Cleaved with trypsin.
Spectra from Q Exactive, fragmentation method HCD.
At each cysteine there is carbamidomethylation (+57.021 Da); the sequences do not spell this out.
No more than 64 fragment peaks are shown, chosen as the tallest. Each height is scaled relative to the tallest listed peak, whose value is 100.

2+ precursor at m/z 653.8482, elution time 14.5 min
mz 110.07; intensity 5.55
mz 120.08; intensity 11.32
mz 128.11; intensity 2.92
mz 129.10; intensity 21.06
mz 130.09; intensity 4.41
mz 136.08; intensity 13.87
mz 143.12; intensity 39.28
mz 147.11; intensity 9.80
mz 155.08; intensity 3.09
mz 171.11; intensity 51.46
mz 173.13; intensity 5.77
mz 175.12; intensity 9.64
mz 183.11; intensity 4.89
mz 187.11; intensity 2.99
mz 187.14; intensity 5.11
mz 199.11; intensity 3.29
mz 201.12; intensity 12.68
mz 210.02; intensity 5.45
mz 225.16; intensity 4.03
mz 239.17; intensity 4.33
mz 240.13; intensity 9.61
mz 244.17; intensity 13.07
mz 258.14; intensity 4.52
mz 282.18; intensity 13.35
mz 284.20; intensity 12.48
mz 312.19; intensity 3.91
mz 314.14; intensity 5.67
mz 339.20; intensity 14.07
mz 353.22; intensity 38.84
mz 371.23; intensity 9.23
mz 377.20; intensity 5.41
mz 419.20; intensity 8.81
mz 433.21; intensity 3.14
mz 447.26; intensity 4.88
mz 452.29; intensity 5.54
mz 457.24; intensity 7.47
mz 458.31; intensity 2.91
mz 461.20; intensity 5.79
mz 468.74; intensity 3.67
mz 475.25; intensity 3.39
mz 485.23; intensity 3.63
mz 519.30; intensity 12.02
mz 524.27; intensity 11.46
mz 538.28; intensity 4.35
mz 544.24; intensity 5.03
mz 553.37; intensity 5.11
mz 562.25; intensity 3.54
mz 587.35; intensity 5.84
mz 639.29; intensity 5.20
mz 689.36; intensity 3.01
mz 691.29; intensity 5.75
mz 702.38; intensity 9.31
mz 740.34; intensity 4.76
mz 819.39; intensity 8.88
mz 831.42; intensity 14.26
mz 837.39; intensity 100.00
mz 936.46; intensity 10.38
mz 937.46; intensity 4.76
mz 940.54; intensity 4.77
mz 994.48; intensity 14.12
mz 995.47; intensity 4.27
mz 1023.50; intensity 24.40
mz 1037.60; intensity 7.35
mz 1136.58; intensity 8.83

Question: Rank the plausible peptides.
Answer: AVISVPTDFTEK
Match probability: 99%

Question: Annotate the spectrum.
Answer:
* 837.39 = y7
* 171.11 = b2
* 143.12 = a2
* 353.22 = b4-H2O
* 1023.50 = y9
* 129.10 = y1-H2O
* 201.12 = internal IS
* 284.20 = b3
* 524.27 = y4
* 120.08 = immonium F
* 936.46 = y8
* 147.11 = y1
* 371.23 = b4
* 819.39 = y7-H2O
* 1136.58 = y10
* 419.20 = y7^2
* 461.20 = internal PTDF
* 173.13 = internal IS-CO
* 691.29 = internal PTDFTE
* 452.29 = b5-H2O
* 377.20 = y3
* 639.29 = y5
* 183.11 = internal IS-H2O
* 740.34 = y6
* 258.14 = y2-H2O
* 130.09 = y1-NH3
* 468.74 = y8^2
* 562.25 = internal PTDFT
* 199.11 = internal PT
* 187.11 = internal SV

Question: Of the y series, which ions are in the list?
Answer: y1, y3, y4, y5, y6, y7, y8, y9 and y10.